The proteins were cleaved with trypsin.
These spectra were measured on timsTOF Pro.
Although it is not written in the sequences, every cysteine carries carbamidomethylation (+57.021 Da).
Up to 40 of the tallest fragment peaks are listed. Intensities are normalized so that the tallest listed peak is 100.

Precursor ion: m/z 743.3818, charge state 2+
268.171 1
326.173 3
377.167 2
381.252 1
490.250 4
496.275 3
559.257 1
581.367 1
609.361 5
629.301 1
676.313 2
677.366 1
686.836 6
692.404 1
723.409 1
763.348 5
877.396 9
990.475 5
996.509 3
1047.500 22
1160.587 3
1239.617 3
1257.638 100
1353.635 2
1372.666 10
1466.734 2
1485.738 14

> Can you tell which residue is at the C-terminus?
Residue: lysine (K).

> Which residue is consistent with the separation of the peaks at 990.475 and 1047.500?
Spacing 57.025 -> glycine (G), residue mass 57.021.

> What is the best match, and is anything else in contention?
LDPLGINSADLDDK, probability 0.99

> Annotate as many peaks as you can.
- y12, 1257.64
- y10, 1047.50
- y13, 1372.67
- y8, 877.40
- y13++, 686.84
- y9, 990.48
- y7, 763.35
- b6, 609.36
- y4, 490.25
- y12-H2O, 1239.62
- y11, 1160.59
- b3, 326.17
- b10, 996.51
- b5, 496.28
- y6, 676.31
- y3, 377.17
- a6, 581.37
- b7, 723.41
- internal PLGI, 381.25

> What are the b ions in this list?
b3, b5, b6, b7 and b10.